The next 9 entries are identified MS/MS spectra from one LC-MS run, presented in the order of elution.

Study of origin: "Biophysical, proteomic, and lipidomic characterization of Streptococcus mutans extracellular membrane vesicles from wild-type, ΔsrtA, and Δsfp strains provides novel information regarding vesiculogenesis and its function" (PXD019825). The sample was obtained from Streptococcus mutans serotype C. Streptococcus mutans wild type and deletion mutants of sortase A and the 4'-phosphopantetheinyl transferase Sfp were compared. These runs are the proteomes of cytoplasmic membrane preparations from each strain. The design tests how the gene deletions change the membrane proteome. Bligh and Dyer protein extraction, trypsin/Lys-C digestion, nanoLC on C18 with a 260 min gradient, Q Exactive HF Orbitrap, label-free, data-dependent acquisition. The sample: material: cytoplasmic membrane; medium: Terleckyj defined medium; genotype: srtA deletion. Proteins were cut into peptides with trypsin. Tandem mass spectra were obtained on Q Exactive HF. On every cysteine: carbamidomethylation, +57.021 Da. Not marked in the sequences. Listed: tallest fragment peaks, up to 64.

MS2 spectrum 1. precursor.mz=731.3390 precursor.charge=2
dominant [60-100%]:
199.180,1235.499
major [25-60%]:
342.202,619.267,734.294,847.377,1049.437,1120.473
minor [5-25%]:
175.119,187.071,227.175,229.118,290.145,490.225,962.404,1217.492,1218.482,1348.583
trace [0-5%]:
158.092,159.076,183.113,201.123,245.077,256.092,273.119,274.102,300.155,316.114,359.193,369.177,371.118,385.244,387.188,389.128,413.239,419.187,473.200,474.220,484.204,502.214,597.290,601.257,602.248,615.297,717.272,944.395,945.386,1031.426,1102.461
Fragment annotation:
175.119,y_1+
290.145,y_2+
419.187,y_3+
490.225,y_4+
619.267,y_5+
734.294,y_6+
847.377,y_7+
962.404,y_8+
1049.437,y_9+
1120.473,y_10+
1235.499,y_11+
1348.583,y_12+
227.175,b_2+
342.202,b_3+
413.239,b_4+
615.297,b_6+
158.092,y_1-NH3+
273.119,y_2-NH3+
473.200,y_4-NH3+
601.257,y_5-H2O+
717.272,y_6-NH3+
944.395,y_8-H2O+
945.386,y_8-NH3+
1031.426,y_9-H2O+
1102.461,y_10-H2O+
1217.492,y_11-H2O+
1218.482,y_11-NH3+
597.290,b_6-H2O+
199.180,a_2+
385.244,a_4+
159.076,internal AS
187.071,internal DA
201.123,internal ID-CO
229.118,internal ID
245.077,internal DE
256.092,internal DAS-H2O
274.102,internal DAS
300.155,internal IDA
316.114,internal DEA
387.188,internal IDAS
389.128,internal DASD
Assignment: IIDASDIDEAEDR (confident)

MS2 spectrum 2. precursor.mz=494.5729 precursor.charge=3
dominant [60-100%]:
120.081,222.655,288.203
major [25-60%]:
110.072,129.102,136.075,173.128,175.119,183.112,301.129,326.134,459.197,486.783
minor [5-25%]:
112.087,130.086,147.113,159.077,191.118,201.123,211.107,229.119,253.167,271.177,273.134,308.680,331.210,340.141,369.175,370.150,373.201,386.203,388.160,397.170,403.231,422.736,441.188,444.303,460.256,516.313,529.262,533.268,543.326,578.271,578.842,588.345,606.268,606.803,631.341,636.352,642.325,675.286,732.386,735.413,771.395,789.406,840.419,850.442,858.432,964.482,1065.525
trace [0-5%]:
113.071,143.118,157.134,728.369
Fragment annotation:
175.119,y_1+
288.203,y_2+
403.231,y_3+
516.313,y_4+
631.341,y_5+
732.386,y_6+
789.406,y_7+
301.129,b_2+
388.160,b_3+
459.197,b_4+
606.268,b_5+
271.177,y_2-NH3+
386.203,y_3-NH3+
771.395,y_7-H2O+
858.432,y_8-H2O+
370.150,b_3-H2O+
441.188,b_4-H2O+
675.286,b_6-H2O+
273.134,a_2+
578.271,a_5+
159.077,internal SA
229.119,internal DL
110.072,immonium H
112.087,immonium R-NH3
120.081,immonium F
136.075,immonium Y
Assignment: HYSAFSGTDLDIR (confident)
Probably mixed in: SLAFTNDFKEGVR [z=3] - b_2+ 201.123, y_3+ 331.210, y_5+ 588.345, y_6+ 735.413, y_7+ 850.442, y_8+ 964.482, y_9+ 1065.525

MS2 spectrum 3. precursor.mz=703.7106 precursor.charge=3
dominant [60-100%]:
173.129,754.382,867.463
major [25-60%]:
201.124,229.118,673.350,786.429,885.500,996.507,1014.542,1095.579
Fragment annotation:
754.382,y_7+
867.463,y_8+
996.507,y_9+
1095.579,y_10+
201.124,b_2+
673.350,b_6+
786.429,b_7+
885.500,b_8+
1014.542,b_9+
173.129,a_2+
229.118,internal DL
Assignment: SIQKTDLVEVELDNGAHLK (probable)

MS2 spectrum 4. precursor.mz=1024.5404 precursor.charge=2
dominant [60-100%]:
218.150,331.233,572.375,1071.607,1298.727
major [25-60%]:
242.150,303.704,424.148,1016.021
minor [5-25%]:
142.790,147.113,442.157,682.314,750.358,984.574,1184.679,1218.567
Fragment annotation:
147.113,y_1+
218.150,y_2+
331.233,y_3+
572.375,y_6+
984.574,y_10+
1071.607,y_11+
1184.679,y_12+
1298.727,y_13+
682.314,b_13++
442.157,b_5-NH3+
1016.021,p-NH3++
242.150,internal QI
Assignment: QADGSYKNLSGNQIGAIIAK (probable)

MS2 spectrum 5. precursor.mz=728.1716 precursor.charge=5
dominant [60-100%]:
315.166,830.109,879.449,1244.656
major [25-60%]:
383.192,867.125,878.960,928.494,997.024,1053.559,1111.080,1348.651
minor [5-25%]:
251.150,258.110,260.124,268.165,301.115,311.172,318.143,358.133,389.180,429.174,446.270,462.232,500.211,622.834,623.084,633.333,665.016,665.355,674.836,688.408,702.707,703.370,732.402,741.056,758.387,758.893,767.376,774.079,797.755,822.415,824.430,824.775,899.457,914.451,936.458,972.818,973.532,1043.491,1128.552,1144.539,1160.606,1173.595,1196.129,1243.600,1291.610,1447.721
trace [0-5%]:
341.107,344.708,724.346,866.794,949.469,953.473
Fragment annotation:
446.270,y_4+
688.408,y_6+
344.708,y_6++
1173.595,y_11+
665.355,y_12++
758.387,y_14++
822.415,y_15++
878.960,y_16++
928.494,y_17++
997.024,y_18++
665.016,y_18+++
1053.559,y_19++
702.707,y_19+++
1111.080,y_20++
741.056,y_20+++
1160.606,y_21++
774.079,y_21+++
1196.129,y_22++
797.755,y_22+++
1244.656,y_23++
830.109,y_23+++
972.818,y_27+++
315.166,b_3+
462.232,b_4+
251.150,internal IH
258.110,internal AAD
260.124,internal STA
268.165,internal PAV
301.115,internal ADN
358.133,internal DNQ
383.192,internal PAVD
429.174,internal ADNQ
633.333,internal PAVDIH
758.893,y_14++ M+1
Assignment: SQVFSTAADNQPAVDIHVLQGERPMAADNKTLGR (confident)

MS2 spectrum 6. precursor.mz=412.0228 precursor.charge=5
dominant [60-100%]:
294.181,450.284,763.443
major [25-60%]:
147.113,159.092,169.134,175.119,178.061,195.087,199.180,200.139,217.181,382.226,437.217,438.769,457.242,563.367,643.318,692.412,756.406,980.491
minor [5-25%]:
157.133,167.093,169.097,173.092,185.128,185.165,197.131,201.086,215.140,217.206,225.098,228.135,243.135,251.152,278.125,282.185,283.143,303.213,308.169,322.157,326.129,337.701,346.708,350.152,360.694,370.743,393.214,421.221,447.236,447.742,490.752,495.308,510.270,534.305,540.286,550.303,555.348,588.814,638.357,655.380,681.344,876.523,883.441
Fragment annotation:
147.113,y_1+
294.181,y_2+
457.242,y_3+
643.318,y_4+
756.406,y_5+
447.236,y_6++
980.491,y_7+
490.752,y_7++
540.286,y_8++
588.814,y_9++
326.129,b_3+
681.344,b_6+
308.169,internal GHI
421.221,internal PVSH
437.217,internal GHIE
534.305,internal PVSHI
159.092,immonium W
Assignment: MGHIELKAPVSHIWYFK (confident)

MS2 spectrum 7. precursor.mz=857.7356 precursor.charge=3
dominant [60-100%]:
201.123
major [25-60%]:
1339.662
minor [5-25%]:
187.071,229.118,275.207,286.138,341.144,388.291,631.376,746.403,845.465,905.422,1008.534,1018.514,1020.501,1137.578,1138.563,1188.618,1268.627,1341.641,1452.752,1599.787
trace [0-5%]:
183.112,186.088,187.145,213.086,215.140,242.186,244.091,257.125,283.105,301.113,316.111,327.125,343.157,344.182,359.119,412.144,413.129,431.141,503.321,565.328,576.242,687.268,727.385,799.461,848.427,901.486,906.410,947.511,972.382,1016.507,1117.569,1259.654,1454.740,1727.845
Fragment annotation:
275.207,y_2+
388.291,y_3+
503.321,y_4+
631.376,y_6+
746.403,y_7+
845.465,y_8+
1008.534,y_9+
1137.578,y_10+
1268.627,y_11+
1339.662,y_12+
1452.752,y_13+
1599.787,y_14+
1727.845,y_15+
229.118,b_2+
286.138,b_3+
972.382,b_9+
201.123,a_2+
186.088,internal GQ
187.071,internal GE
242.186,internal LK
244.091,internal DGA
257.125,internal QQ
301.113,internal DGQ
316.111,internal GEE
359.119,internal DGAD
431.141,internal GEED
Assignment: DIGEEDGQQFLAMEYVDGADLKK (confident)

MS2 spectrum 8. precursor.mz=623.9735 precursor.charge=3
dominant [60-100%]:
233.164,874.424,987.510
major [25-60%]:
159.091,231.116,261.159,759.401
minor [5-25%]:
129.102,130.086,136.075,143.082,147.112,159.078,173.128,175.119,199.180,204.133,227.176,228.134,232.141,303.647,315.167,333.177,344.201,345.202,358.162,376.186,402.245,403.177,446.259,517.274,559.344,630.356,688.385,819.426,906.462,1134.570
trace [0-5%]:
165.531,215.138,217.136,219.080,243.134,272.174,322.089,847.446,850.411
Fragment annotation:
147.112,y_1+
204.133,y_2+
333.177,y_3+
446.259,y_4+
559.344,y_5+
688.385,y_6+
819.426,y_7+
906.462,y_8+
129.102,y_1-H2O+
130.086,y_1-NH3+
315.167,y_3-H2O+
403.177,b_3-H2O+
159.091,immonium W
Assignment: FSWISTGGGASMELLEGK (probable)

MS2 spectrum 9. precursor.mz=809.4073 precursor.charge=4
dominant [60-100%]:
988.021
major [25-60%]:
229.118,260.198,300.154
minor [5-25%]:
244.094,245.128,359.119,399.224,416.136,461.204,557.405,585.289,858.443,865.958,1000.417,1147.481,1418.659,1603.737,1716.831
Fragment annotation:
260.198,y_2+
557.405,y_5+
865.958,y_15++
988.021,y_17++
229.118,b_2+
300.154,b_3+
399.224,b_4+
585.289,b_6+
1000.417,b_10+
1147.481,b_11+
244.094,internal DQ
245.128,internal PF
359.119,internal DQD
461.204,internal PFTD
Assignment: DLAVDAGDQDFLPFTDIEESVREDIALLK (probable)